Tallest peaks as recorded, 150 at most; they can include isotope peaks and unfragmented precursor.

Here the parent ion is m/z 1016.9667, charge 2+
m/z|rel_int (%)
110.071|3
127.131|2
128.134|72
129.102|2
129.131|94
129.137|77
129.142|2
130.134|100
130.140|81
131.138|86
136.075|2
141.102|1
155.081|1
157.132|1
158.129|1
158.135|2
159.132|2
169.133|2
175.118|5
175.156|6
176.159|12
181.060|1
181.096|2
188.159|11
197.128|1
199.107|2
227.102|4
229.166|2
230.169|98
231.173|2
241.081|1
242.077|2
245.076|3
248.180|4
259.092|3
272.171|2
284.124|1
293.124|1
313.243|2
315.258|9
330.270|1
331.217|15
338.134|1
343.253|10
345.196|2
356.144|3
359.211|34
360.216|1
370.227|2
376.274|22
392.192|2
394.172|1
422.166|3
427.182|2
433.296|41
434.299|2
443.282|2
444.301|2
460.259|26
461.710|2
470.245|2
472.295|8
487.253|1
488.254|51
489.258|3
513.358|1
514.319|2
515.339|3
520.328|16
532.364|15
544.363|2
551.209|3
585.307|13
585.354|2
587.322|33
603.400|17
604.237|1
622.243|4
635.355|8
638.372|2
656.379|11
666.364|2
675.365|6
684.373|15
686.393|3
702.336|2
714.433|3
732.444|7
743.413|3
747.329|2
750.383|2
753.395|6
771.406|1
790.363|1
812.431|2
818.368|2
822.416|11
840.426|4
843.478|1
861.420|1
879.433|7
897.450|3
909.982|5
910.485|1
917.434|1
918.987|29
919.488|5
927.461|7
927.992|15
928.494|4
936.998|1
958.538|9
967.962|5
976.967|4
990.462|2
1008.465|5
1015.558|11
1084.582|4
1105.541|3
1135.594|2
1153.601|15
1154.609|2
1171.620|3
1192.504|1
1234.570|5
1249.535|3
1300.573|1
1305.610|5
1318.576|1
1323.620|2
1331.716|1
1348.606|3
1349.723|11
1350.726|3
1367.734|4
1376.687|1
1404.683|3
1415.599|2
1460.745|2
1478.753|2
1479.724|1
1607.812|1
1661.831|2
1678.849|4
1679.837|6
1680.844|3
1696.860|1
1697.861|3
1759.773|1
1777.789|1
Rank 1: (tmt)-EEPVS(ph)S(ph)GPEEAVGK(tmt) (prob. 0.99)
Explained intensity: 67%
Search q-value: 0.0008
Protein's organism: Homo sapiens
Neutral mass: 2031.919 Da
What each peak is:
376.274 → y1+
433.296 → y2+
532.364 → y3+
603.400 → y4+
732.444 → y5+
958.538 → y7+
359.211 → b1+
488.254 → b2+
585.307 → b3+
684.373 → b4+
515.339 → y3-NH3+
714.433 → y5-H2O+
843.478 → y6-H2O+
1084.582 → y9-H3PO4+
470.245 → b2-H2O+
666.364 → b4-H2O+
753.395 → b5-H3PO4+
331.217 → a1+
460.259 → a2+
656.379 → a4+
284.124 → internal-GPE
338.134 → internal-PEE-H2O
356.144 → internal-PEE
427.182 → internal-PEEA
230.169 → cleaved tag
127.131 → tag reporter
128.134 → tag reporter
129.131 → tag reporter
129.137 → tag reporter
129.142 → tag reporter
130.134 → tag reporter
130.140 → tag reporter
131.138 → tag reporter
231.173 → cleaved tag M+1
360.216 → b1+ M+1
434.299 → y2+ M+1
489.258 → b2+ M+1

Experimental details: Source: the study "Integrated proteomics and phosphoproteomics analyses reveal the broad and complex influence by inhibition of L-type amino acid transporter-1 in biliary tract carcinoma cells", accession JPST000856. The specimen is from Homo sapiens. The sample: strain: KKU-100; material: biliary tract cancer cells; extract: IMAC phosphopeptide enrichment. Cleavage enzyme: trypsin. What were the spectra measured on? Q Exactive.